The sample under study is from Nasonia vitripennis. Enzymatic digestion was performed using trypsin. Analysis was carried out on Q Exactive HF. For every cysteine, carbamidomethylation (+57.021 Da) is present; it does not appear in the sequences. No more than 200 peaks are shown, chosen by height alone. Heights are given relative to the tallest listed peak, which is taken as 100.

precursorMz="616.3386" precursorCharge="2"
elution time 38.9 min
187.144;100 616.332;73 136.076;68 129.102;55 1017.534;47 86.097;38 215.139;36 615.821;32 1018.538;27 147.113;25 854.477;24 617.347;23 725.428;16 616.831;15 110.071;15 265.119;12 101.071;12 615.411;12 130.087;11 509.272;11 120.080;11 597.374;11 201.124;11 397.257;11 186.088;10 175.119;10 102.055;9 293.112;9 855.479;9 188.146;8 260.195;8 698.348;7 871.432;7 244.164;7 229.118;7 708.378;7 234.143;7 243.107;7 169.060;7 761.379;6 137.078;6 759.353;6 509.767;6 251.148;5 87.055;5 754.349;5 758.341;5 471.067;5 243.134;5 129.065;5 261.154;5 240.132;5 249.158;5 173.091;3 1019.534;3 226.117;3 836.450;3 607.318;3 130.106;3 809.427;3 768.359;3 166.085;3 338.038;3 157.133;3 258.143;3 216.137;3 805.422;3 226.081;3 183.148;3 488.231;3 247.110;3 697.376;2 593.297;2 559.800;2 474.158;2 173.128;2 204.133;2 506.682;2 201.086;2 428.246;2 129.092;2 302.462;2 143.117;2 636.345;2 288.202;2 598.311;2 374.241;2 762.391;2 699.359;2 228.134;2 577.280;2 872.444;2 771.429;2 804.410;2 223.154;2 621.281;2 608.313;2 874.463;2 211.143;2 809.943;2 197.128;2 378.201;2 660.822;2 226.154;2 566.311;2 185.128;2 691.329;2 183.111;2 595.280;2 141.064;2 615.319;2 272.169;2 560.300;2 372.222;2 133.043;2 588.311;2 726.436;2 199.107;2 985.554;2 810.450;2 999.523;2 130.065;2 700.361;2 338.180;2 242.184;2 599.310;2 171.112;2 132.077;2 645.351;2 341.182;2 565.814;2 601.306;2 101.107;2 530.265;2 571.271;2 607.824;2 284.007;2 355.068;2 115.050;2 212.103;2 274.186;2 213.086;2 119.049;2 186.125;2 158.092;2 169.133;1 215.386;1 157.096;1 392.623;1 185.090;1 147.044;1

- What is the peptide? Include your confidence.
  TLYEQSLHIK
Certainty: confident, 99%
Competing matches: none found

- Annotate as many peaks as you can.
  86.097 -> imm. L/I | 101.071 -> imm. Q | 101.107 -> imm. K | 102.055 -> imm. E | 110.071 -> imm. H | 129.102 -> y1-H2O | 130.087 -> y1-NH3 | 130.106 -> y1-H2O iso1 | 136.076 -> imm. Y | 137.078 -> imm. Y iso1 | 147.113 -> y1 | 173.128 -> int SL-CO | 183.111 -> int SL-H2O | 187.144 -> a2 | 188.146 -> a2 iso1 | 197.128 -> b2-H2O | 201.124 -> int SL | 215.139 -> b2 | 223.154 -> int LH-CO | 242.184 -> y2-H2O | 251.148 -> int LH | 260.195 -> y2 | 265.119 -> int YE-CO | 293.112 -> int YE | 338.180 -> int SLH | 378.201 -> b3 | 397.257 -> y3 | 509.272 -> y8++ | 565.814 -> y9++ | 566.311 -> y9++ iso1 | 597.374 -> y5 | 725.428 -> y6 | 726.436 -> y6 iso1 | 854.477 -> y7 | 855.479 -> y7 iso1 | 999.523 -> y8-H2O | 1017.534 -> y8 | 1018.538 -> y8 iso1 | 1019.534 -> y8 iso2

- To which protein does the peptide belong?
  COP9 signalosome complex subunit 2 (100120074, A0A7M7GLA0), residues 217 to 226.

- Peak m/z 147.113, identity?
  m/z 147.113 is y1: the last residue (K), charge 1+.

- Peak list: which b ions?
  b2 and b3.